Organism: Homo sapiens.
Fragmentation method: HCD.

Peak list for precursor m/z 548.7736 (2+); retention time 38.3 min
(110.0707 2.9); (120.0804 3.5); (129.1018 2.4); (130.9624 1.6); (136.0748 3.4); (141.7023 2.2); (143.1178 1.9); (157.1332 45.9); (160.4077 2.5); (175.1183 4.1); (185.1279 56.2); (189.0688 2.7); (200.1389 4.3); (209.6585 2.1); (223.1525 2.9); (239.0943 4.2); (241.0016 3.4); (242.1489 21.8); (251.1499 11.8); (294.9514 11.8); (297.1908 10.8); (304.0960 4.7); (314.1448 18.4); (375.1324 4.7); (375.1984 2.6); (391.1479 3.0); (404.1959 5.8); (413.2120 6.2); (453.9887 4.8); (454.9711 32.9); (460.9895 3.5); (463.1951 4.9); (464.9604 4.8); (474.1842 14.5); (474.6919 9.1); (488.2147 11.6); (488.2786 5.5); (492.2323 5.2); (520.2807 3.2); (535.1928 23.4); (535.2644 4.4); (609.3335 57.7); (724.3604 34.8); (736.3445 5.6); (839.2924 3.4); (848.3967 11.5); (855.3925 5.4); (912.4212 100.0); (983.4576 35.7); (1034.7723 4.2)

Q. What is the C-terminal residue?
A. A, alanine.

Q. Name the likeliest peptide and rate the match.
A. IAGMDPVVHSA - 99%

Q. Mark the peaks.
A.
m/z 912.42: y9
m/z 609.33: y6
m/z 185.13: b2
m/z 157.13: a2
m/z 983.46: y10
m/z 724.36: y7
m/z 242.15: b3
m/z 314.14: y3
m/z 488.21: b5
m/z 413.21: y4
m/z 855.39: y8
m/z 492.23: y10^2+
m/z 375.13: AGMD internal
m/z 304.10: GMD internal
m/z 110.07: immonium H
m/z 189.07: GM internal